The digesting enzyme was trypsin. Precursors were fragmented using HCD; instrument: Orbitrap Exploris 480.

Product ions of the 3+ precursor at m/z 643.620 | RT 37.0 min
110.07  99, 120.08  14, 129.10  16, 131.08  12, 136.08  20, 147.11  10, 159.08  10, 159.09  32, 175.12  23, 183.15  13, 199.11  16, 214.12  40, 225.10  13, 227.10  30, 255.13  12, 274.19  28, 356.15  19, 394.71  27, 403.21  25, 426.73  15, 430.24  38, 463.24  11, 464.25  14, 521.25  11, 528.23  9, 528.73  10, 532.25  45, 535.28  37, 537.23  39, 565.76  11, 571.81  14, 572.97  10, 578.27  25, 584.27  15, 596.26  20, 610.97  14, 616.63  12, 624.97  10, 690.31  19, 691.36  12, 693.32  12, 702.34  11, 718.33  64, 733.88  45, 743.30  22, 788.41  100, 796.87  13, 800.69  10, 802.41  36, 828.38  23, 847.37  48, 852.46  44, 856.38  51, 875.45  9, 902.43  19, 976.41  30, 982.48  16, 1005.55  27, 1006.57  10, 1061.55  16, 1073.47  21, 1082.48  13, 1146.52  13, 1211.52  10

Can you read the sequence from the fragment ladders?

The precursor is at m/z 643.620, its charge is 3+, and its neutral mass is 1927.838 Da.

Starting from water plus a proton (19.018), the y series reads from the C-terminus:
y1 175.12: +156.10 = R
y3 403.21: +228.09 = maybe M + P, or N + N; order not shown
y4 532.25: +129.04 = E
y5 718.33: +186.08 = W
y6 847.37: +129.04 = E
y7 976.41: +129.04 = E
y8 1073.47: +97.06 = P
MH+ exceeds the last y ion by 855.38, corresponding to an unread stretch

Stepping through the b ions from the N-terminus, beginning from a proton (1.007):
b ion 743.30: +742.29 = an unread stretch
b ion 856.38: +113.08 = L/I
b ion 1082.48: +226.10 = maybe E + P; order not shown
b ion 1211.52: +129.04 = E

Reading, N- to C-terminus: [742.29 Da]LPEEWE[228.09 Da]R (unresolved stretches are given as masses). Leu and Ile weigh the same, so both are written L.

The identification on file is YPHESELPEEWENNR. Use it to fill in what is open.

742.29 = YPHESE (calculated 742.292)
228.09 = NN (calculated 228.086)
Total: 1927.834 Da calculated, 1927.838 Da from the precursor.

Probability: 0.99
Peak identities: 175.12 (y1); 403.21 (y3); 532.25 (y4); 718.33 (y5); 847.37 (y6); 976.41 (y7); 1073.47 (y8); 537.23 (y8^2); 743.30 (b6); 856.38 (b7); 1082.48 (b9); 1211.52 (b10); 528.23 (y8-H2O^2); 690.31 (b11-H2O^2); 356.15 (internal-PEE); 693.32 (internal-PHESEL); 110.07 (H immonium); 136.08 (Y immonium); 159.09 (W immonium); 528.73 (y8-H2O^2 iso1)
Probably co-isolated: VNIHGGAVSLGHPIGMSGAR (3+), giving 214.12 (b2); 521.25 (y5); 578.27 (y6); 691.36 (y7); 788.41 (y8); 982.48 (y10); 1005.55 (b11)